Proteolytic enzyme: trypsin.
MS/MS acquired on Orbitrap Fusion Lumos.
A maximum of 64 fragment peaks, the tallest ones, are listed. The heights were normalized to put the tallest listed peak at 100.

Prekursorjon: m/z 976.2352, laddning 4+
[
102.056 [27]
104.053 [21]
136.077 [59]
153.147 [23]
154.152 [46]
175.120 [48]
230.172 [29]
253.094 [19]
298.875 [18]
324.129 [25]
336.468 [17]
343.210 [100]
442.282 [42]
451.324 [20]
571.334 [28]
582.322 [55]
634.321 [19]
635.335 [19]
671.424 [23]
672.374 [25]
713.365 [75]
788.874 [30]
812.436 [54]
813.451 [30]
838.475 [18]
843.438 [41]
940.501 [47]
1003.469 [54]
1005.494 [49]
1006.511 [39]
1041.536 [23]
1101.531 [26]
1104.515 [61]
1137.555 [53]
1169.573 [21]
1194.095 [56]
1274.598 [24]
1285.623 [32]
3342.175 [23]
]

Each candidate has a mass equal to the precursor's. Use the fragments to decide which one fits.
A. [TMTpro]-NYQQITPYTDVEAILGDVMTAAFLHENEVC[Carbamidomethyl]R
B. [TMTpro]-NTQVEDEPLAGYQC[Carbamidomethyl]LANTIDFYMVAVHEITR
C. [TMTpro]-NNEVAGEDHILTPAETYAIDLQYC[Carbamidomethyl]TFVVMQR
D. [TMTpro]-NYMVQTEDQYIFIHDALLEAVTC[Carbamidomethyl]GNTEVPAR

D

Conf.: high
Fragment annotation:
175.120  y1+
343.210  y3+
442.282  y4+
571.334  y5+
672.374  y6+
843.438  y8+
1003.469  y9+
1104.515  y10+
1274.598  y12+
582.322  b2+
713.365  b3+
812.436  b4+
940.501  b5+
1041.536  b6+
1285.623  b8+
1101.531  b15++
253.094  int HD
102.056  imm E
104.053  imm M
136.077  imm Y